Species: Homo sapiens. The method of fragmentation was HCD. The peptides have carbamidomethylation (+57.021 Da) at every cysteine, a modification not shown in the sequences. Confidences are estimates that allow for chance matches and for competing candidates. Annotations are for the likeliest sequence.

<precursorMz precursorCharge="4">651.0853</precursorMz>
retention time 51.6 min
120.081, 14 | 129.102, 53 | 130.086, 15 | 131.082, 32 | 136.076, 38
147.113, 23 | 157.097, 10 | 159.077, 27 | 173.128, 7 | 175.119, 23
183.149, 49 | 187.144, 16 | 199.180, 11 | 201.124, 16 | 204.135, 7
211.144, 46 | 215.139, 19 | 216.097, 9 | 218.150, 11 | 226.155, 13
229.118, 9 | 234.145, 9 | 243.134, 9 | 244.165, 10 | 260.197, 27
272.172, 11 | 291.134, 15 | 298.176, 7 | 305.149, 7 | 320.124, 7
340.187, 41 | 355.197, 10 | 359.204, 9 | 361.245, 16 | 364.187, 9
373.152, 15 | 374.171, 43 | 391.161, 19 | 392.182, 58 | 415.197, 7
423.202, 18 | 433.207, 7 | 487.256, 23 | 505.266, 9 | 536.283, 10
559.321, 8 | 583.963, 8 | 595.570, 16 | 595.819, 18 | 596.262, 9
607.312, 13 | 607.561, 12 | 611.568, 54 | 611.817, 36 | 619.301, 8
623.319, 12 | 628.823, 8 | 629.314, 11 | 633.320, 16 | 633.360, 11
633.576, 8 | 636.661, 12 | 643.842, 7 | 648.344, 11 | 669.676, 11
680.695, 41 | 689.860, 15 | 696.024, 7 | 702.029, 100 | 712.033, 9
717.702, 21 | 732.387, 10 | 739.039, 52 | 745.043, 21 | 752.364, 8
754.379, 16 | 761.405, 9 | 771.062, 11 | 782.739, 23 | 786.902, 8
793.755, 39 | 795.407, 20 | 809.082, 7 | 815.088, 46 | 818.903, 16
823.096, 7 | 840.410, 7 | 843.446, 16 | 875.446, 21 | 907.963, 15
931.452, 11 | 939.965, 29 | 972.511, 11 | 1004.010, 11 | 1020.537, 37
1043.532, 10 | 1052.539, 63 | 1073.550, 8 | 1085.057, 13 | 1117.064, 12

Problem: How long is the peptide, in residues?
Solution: Length: 22 residues.

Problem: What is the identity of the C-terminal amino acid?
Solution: Arginine, i.e. R.

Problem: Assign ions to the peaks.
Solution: {"175.119": "y1", "423.202": "y3", "536.283": "y4", "623.319": "y5", "752.364": "y6", "633.320": "y10(2+)", "689.860": "y11(2+)", "754.379": "y12(2+)", "818.903": "y13(2+)", "875.446": "y14(2+)", "583.963": "y14(3+)", "939.965": "y15(2+)", "1004.010": "y16(2+)", "669.676": "y16(3+)", "1052.539": "y17(2+)", "702.029": "y17(3+)", "1117.064": "y18(2+)", "745.043": "y18(3+)", "782.739": "y19(3+)", "815.088": "y20(3+)", "611.568": "y20(4+)", "159.077": "b2", "359.204": "y3-CH4SO", "559.321": "y5-CH4SO", "786.902": "y13-CH4SO(2+)", "843.446": "y14-CH4SO(2+)", "907.963": "y15-CH4SO(2+)", "931.452": "y15-NH3(2+)", "1020.537": "y17-CH4SO(2+)", "1043.532": "y17-H2O(2+)", "1085.057": "y18-CH4SO(2+)", "795.407": "b14-H2O(2+)", "131.082": "a2", "298.176": "internal SPL", "340.187": "internal PLE", "355.197": "internal EPK", "611.817": "y20(4+) M+1"}

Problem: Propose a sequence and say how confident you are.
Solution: ASPLEPKELEELRDKNESLTM(+15.99)R (prob. 0.99)